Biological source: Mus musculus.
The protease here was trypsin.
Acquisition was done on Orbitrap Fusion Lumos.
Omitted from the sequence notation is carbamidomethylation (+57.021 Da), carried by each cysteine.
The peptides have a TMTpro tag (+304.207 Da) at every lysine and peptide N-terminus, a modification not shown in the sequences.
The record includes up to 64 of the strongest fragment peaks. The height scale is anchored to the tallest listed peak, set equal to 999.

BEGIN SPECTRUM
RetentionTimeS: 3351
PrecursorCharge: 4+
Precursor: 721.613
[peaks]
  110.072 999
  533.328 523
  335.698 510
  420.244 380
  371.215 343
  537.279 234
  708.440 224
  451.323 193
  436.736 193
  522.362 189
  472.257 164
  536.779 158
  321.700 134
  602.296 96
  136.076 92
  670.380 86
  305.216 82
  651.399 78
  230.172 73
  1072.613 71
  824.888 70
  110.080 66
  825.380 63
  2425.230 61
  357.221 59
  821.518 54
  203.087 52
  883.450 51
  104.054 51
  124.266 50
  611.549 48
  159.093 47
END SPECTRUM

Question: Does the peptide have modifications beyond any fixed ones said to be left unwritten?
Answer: No, none to report.

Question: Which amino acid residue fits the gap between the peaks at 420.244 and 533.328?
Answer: The two peaks differ by 113.084; this matches leucine or isoleucine (L/I), residue mass 113.084.

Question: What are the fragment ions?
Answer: 104.054 imm(M), 110.072 imm(H), 136.076 imm(Y), 159.093 imm(W), 203.087 int AM, 305.216 cleaved tag, 335.698 b3++, 371.215 b4++, 420.244 b1, 436.736 b5++, 451.323 y1, 472.257 b6++, 522.362 y2, 533.328 b2, 536.779 b7++, 602.296 b8++, 670.380 b3, 708.440 y3, 821.518 y4, 824.888 b12++, 1072.613 y6

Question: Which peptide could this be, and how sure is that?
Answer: DLHAMAEMMAENYHNIWAK
P(correct): 99%

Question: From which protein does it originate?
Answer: Ryanodine receptor 2 (Ryr2, E9Q401), residues 2835 to 2853.

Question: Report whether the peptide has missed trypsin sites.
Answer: None present.

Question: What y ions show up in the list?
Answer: y1, y2, y3, y4 and y6.

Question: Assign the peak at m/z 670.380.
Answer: The peak at m/z 670.380 is the ion b3, which here means the first 3 residues (DLH), charge 1+.